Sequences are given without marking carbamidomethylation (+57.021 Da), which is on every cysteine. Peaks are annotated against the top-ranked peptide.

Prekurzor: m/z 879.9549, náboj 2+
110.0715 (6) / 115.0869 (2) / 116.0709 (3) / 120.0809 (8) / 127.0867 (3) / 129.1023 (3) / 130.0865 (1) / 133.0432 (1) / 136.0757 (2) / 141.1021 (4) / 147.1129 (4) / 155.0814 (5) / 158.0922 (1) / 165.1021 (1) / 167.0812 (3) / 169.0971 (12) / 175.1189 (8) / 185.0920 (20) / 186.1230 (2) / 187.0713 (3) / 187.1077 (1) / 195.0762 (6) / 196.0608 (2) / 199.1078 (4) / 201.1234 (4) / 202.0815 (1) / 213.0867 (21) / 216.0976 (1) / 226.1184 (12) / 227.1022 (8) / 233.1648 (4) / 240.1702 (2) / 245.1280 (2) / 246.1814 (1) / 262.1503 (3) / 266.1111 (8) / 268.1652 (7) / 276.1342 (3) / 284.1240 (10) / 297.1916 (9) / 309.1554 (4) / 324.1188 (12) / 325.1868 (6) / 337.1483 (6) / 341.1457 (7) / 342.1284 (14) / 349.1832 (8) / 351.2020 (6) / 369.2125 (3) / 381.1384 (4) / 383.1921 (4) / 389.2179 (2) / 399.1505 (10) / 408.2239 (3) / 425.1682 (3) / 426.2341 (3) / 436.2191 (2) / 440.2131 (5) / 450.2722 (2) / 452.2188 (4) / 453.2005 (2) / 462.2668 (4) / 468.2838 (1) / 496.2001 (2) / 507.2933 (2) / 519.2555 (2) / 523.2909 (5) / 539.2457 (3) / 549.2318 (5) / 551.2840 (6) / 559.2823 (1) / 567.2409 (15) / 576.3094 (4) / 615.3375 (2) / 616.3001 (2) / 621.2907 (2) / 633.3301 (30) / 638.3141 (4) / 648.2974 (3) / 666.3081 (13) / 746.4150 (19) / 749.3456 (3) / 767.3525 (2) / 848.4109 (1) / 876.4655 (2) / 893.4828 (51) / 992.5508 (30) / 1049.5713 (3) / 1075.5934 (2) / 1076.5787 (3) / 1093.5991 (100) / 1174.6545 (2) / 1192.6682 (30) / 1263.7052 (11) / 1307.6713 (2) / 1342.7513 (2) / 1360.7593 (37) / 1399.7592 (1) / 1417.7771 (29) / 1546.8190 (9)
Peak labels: 175.1189 [y1]; 262.1503 [y2]; 349.1832 [y3]; 462.2668 [y4]; 576.3094 [y5]; 633.3301 [y6]; 746.4150 [y7]; 893.4828 [y8]; 992.5508 [y9]; 1093.5991 [y10]; 1192.6682 [y11]; 1263.7052 [y12]; 1360.7593 [y13]; 1417.7771 [y14]; 1546.8190 [y15]; 213.0867 [b2]; 342.1284 [b3]; 399.1505 [b4]; 496.2001 [b5]; 567.2409 [b6]; 666.3081 [b7]; 767.3525 [b8]; 158.0922 [y1-NH3]; 559.2823 [y5-NH3]; 616.3001 [y6-NH3]; 1075.5934 [y10-H2O]; 1076.5787 [y10-NH3]; 1174.6545 [y11-H2O]; 1342.7513 [y13-H2O]; 1399.7592 [y14-H2O]; 195.0762 [b2-H2O]; 324.1188 [b3-H2O]; 381.1384 [b4-H2O]; 549.2318 [b6-H2O]; 648.2974 [b7-H2O]; 749.3456 [b8-H2O]; 848.4109 [b9-H2O]; 185.0920 [a2]; 539.2457 [a6]; 638.3141 [a7]; 127.0867 [int GP-CO]; 141.1021 [int PA-CO]; 155.0814 [int GP]; 169.0971 [int PA]; 187.0713 [int EG]; 199.1078 [int PE-CO]; 201.1234 [int VT]; 226.1184 [int GPA]; 227.1022 [int PE]; 266.1111 [int PEG-H2O]; 268.1652 [int PAV]; 284.1240 [int PEG]; 325.1868 [int GPAV]; 369.2125 [int PAVT]; 468.2838 [int PAVTV]; 551.2840 [int PEGPAV]; 120.0809 [F immonium]
Likeliest peptide: DPEGPAVTVFIGNISSR (0.99)
Chemical formula: C77H123N21O26
Monoisotopic mass: 1757.8948 Da
Precursor mass error: +0.2 ppm
Matched intensity: 83%
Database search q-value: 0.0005
Stretches of unproven order: D1-P2

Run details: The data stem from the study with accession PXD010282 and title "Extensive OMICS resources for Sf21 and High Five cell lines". Organisms in this study: Spodoptera frugiperda and Trichoplusia ni. Recorded for this sample: strain: Sf21; material: cells; extract: tryptic peptides, high pH reversed-phase prefractionated; method: MaxQuant Andromeda peak list, HCD FTMS. Digestion enzyme: trypsin. Fragment peaks have been charge-reduced to 1+ wherever their charge could be determined.